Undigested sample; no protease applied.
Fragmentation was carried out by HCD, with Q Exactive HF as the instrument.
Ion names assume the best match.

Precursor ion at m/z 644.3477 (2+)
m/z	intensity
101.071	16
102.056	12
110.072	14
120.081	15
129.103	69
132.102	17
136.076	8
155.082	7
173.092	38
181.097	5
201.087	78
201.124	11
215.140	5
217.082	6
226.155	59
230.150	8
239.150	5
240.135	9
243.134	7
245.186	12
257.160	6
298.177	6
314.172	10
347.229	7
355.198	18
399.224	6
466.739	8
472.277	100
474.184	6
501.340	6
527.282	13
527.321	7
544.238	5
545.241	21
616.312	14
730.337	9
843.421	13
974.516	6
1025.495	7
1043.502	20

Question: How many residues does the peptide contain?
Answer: Number of residues: 11.

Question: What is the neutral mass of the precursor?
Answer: Computed: 1286.681 Da. Method: (m/z − 1.00728) × 2.

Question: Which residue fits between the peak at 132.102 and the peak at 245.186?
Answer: The gap is 113.084, which matches leucine or isoleucine (L/I), residue mass 113.084.

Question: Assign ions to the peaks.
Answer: 132.102 y1 +L | 245.186 y2 +I | 501.340 y4 +KQ | 974.516 y8 | 201.087 b2 +AE | 314.172 b3 +L | 1043.502 b9 | 1025.495 b9-18 | 173.092 a2 | 474.184 SEEQ internal | 101.071 imm(Q) | 102.056 imm(E)

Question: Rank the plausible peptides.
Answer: AELSEEQKQIL
Confidence: 0.99